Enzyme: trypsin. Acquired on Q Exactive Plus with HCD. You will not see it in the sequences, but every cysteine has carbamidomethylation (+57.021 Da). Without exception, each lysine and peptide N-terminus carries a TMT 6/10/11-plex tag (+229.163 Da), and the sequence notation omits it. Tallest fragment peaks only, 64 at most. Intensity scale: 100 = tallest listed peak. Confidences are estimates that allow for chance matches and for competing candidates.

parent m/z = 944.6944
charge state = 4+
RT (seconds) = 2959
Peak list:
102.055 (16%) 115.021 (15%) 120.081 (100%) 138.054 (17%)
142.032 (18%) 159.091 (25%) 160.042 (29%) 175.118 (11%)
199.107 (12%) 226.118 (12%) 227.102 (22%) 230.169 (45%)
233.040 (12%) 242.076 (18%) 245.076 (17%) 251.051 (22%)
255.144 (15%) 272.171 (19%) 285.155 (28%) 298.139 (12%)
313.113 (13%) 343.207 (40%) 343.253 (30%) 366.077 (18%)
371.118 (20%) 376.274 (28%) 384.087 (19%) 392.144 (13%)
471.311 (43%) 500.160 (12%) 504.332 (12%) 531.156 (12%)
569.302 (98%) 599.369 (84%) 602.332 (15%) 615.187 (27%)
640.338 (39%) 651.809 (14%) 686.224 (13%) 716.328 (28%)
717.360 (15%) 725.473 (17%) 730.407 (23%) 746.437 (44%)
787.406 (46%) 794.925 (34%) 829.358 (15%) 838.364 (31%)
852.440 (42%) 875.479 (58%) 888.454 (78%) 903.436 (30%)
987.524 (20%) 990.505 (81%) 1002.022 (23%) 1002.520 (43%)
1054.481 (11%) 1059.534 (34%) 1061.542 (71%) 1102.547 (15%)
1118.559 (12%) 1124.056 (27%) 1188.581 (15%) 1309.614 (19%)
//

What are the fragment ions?
102.055 is Imm-E, 120.081 is Imm-F, 159.091 is Imm-W, 175.118 is y_1, 199.107 is internal PE-CO, 227.102 is internal PE, 230.169 is cleaved tag, 245.076 is internal ED, 255.144 is y_2-NH3, 272.171 is y_2, 285.155 is y_5^2+, 298.139 is internal APE, 343.207 is y_3, 343.253 is b_1, 392.144 is internal FED, 471.311 is b_2, 569.302 is y_5, 599.369 is b_3, 602.332 is internal DEK, 640.338 is y_6, 717.360 is internal DEKD, 730.407 is y_11^2+, 746.437 is b_4, 787.406 is y_7, 794.925 is y_12^2+, 852.440 is y_13^2+, 875.479 is b_5, 888.454 is y_8, 987.524 is y_9, 990.505 is b_6, 1002.022 is y_15^2+, 1002.520 is y_15^2+ isotope, 1059.534 is y_16^2+, 1061.542 is b_7, 1102.547 is y_10, 1118.559 is b_8, 1124.056 is y_17^2+, 1188.581 is y_18^2+

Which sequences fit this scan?
IQQFEDAGS(+79.97)DEEDIWDEKDVTFAPEAPR
Confidence: 0.99
Other contenders: n/a

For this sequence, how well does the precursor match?
The calculated m/z comes out at 944.6909, for an error of +3.7 ppm.

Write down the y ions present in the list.
y1, y2, y3, y5, y6, y7, y8, y9, y10, y11, y12, y13, y15, y16, y17 and y18.